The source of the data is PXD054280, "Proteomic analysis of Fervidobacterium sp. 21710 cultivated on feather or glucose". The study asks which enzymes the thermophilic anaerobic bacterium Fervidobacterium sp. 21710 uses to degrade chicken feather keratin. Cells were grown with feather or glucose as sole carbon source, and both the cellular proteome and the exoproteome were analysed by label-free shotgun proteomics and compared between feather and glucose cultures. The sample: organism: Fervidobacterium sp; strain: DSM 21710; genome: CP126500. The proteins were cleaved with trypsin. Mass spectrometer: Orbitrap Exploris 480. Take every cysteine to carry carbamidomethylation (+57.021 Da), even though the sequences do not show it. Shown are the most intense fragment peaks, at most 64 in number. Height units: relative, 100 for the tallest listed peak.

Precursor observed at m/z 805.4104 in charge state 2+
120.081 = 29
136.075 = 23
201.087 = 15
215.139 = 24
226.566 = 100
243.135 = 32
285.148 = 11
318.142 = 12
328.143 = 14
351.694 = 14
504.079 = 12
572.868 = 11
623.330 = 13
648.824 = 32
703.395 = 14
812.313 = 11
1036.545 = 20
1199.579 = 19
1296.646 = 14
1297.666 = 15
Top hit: LEAPYGENILEFSK
Probability: 0.90
Also possible: none
Molecular formula: C74H112N16O24
Calculated mass: 1608.8035 Da
Neutral mass: 1608.806 Da
Marked peaks:
m/z 243.135: b2+
m/z 648.824: y11++
m/z 120.081: Imm-F
m/z 215.139: a2+
m/z 136.075: Imm-Y
m/z 1036.545: y9+
m/z 1199.579: y10+
m/z 201.087: internal EA
m/z 1296.646: y11+
m/z 623.330: y5+
m/z 318.142: internal PYG